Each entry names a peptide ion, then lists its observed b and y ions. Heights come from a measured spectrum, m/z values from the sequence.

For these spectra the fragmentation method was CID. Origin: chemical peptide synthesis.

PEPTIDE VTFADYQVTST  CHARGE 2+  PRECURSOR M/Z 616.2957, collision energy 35
201.12|9 b2+
207.10|16 y2+
308.15|29 y3+
348.19|4 b3+
407.21|24 y4+
419.23|13 b4+
534.26|44 b5+
535.27|100 y5+
697.32|93 b6+
698.34|73 y6+
813.36|13 y7+
825.38|47 b7+
884.40|9 y8+
924.45|98 b8+
1025.49|62 b9+
1031.47|13 y9+
1112.53|20 b10+

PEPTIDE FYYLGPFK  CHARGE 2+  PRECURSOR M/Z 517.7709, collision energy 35
224.63|1 y4++
311.14|28 b2+
362.71|1 y6++
391.23|6 y3+
448.26|26 y4+
474.20|20 b3+
561.34|19 y5+
587.29|7 b4+
644.31|4 b5+
724.40|100 y6+
887.47|7 y7+
888.43|8 b7+

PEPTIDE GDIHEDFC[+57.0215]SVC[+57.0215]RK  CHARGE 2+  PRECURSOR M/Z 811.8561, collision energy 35
303.21|1 y2+
423.20|5 b4+
463.24|4 y3+
552.24|7 b5+
562.31|1 y4+
600.76|3 y9++
649.35|7 y5+
660.75|2 b11++
667.27|15 b6+
669.29|28 y10++
725.83|100 y11++
738.80|7 b12++
783.35|4 y12++
956.44|27 y7+
974.37|4 b8+
1061.40|1 b9+
1071.47|19 y8+
1160.47|2 b10+
1200.51|17 y9+
1320.50|2 b11+
1337.57|2 y10+